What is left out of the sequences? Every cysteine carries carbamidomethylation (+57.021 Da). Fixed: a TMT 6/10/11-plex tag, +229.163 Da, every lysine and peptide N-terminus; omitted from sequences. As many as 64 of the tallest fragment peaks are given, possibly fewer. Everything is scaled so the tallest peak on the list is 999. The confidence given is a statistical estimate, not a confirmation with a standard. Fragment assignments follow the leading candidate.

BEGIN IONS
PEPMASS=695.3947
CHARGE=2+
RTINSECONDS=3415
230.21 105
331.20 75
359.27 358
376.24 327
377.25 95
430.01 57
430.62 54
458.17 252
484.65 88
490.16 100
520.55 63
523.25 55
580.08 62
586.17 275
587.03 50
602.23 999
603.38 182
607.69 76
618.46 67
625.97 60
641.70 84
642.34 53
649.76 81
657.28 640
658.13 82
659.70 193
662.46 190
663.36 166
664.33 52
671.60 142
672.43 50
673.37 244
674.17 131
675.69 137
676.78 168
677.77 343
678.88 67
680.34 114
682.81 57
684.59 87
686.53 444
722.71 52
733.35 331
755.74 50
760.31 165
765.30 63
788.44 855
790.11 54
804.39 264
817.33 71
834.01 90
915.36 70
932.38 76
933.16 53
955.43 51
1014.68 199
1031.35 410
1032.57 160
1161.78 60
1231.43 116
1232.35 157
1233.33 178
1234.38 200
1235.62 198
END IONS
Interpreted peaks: 331.20 [a1] | 359.27 [b1] | 376.24 [y1] | 377.25 [y1 iso1] | 458.17 [b2] | 586.17 [b3] | 587.03 [b3 iso1] | 602.23 [y3] | 603.38 [y3 iso1] | 657.28 [b4] | 658.13 [b4 iso1] | 686.53 [prec-H2O^2] | 733.35 [y4] | 788.44 [b5] | 804.39 [y5] | 915.36 [y6-NH3] | 932.38 [y6] | 1014.68 [b7 or y7-NH3] | 1031.35 [y7]
Possible peptides:
  EVQAMPEK (0.99)
PTMs: only the fixed ones; Mass error: +0.7 ppm; Share of listed intensity explained: 55%; Source protein: Intermembrane lipid transfer protein VPS13C (Vps13c, Q8BX70); Residues: 1054-1061; Species: Mus musculus; Residues the ladder does not order: P6-E7

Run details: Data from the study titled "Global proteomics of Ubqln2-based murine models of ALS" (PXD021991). Species in the dataset: Homo sapiens and Mus musculus. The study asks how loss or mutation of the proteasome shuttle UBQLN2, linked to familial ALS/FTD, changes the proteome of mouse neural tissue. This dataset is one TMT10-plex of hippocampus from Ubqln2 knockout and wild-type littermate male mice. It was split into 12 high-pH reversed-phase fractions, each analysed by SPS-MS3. Urea lysis, reduction/alkylation, methanol-chloroform precipitation, LysC/trypsin digestion, TMT10-plex labelling, basic-pH reversed-phase fractionation (12 fractions), nanoLC C18 with SPS-MS3 on an Orbitrap Fusion. Sample conditions: material: hippocampus; tmt channels: Ubqln2 knockout and wild type littermates mixed; method: TMT10-plex SPS-MS3, Orbitrap Fusion; fraction: 12. Proteolysis: trypsin. Acquired with CID fragmentation. Fragment m/z values are accurate only to about 0.5.